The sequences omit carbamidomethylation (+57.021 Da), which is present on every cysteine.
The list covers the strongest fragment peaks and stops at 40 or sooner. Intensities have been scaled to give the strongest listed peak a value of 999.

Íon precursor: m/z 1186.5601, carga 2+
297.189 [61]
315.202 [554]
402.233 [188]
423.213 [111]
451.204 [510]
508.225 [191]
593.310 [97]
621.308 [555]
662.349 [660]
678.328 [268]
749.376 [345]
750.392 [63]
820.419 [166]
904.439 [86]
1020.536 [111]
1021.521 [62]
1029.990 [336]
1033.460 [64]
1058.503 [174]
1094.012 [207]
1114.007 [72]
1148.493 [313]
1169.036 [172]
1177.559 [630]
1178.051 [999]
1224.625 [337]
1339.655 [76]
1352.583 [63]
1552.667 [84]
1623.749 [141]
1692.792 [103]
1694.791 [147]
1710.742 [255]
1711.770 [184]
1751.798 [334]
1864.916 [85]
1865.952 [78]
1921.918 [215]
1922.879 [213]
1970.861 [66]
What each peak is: y3-H2O = 297.189; y3 = 315.202; y4 = 402.233; b5 = 451.204; b6 = 508.225; a7 = 593.310; b7 = 621.308; y6 = 662.349; b8 = 678.328; y7 = 749.376; y8 = 820.419; b10 = 904.439; y10 = 1020.536; y20^2 = 1029.990; b11 = 1033.460; y21^2 = 1058.503; y22^2 = 1094.012; b12 = 1148.493; parent-H2O^2 = 1177.559; parent-NH3^2 = 1178.051; y12 = 1224.625; y13 = 1339.655; b14 = 1352.583; b17 = 1623.749; y16 = 1694.791; b18 = 1710.742; y17 = 1751.798; y18 = 1864.916; y19 = 1921.918; b20 = 1970.861
Top hit: GQAGHGLGPEEDGFSLASPYSPAK
ID confidence: firm, 99%
PTMs: none
Calculated monoisotopic mass: 2371.1081 Da
Precursor mass error: -1.0 ppm
Explained intensity: 88%
Backbone bonds with an ion: 16 of 23
Precursor neutral mass: 2371.106 Da
Order not shown by the fragments: G1-Q2, P9-E10, G13-F14, S15-L16, P19-Y20, P22-K24

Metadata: Sample conditions: run type: standard. Method used for fragmentation: HCD. The peptides are synthetic standards.